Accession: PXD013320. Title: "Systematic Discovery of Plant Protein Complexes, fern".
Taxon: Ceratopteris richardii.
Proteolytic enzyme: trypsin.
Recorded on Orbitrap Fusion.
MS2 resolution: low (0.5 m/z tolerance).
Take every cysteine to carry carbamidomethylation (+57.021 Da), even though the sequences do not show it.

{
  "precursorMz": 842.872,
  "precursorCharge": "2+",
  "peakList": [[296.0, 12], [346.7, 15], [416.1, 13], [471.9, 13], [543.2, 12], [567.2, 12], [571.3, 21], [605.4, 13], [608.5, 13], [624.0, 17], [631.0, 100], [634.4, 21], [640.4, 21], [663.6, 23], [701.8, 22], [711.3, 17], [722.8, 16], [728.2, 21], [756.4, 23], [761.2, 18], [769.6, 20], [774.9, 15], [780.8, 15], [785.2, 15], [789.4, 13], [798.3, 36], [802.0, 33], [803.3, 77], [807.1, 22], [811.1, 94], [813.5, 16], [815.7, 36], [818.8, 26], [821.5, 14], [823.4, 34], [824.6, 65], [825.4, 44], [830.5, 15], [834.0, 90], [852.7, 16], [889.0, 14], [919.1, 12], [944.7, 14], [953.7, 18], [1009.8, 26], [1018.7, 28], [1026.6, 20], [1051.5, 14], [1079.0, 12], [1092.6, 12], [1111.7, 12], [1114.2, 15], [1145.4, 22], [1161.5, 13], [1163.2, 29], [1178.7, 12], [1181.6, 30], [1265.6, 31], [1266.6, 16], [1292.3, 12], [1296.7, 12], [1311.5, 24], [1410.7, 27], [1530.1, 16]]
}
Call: M(+15.99)VQEAEEFADEDKK
Confidence in the match: fairly high, 90%
Mods: oxidation on M1; Calculated mass: 1683.7298 Da; Protein's organism: Ceratopteris richardii; Neutral mass: 1683.729 Da
Annotated peaks: 834.0 is parent-H2O(2+), 1181.6 is y10, 1410.7 is b12, 634.4 is y5, 769.6 is y13(2+), 852.7 is y7, 1051.5 is b9, 1092.6 is y9-H2O